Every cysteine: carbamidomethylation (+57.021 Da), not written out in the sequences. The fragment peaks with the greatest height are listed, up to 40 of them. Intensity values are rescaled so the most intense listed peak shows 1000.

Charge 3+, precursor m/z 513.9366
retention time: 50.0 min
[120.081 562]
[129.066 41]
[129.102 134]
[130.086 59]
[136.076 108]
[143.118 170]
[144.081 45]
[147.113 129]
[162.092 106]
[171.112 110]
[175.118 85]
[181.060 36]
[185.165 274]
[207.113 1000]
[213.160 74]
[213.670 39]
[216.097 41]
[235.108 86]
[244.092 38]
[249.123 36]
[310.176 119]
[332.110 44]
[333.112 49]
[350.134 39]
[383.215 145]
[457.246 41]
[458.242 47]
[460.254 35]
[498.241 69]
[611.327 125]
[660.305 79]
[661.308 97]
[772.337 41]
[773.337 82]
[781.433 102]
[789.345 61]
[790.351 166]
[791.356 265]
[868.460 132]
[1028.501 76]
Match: VIGIECSGIIDHAR
Est. probability: 0.99
Mods: only the fixed ones
Molecular formula: C65H110N20O21S
Calculated mass: 1538.7875 Da
Intensity explained: 22%
Bonds covered: 8 of 13
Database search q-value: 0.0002
Protein match: type I protein arginine methyltransferase (DPMN_001207, A0A9D4MKI6)
Taxon: Dreissena polymorpha
Peak identities: {"a2": 185.165, "y3": 383.215, "y8": 868.460, "y5": 611.327, "y7": 781.433, "y1": 175.118, "y9": 1028.501, "b2": 213.160, "y4": 498.241}

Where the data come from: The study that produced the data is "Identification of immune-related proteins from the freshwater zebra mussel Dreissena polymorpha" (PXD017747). The biological material was derived from Dreissena polymorpha. Digestion enzyme: trypsin. Recorded on Q Exactive HF.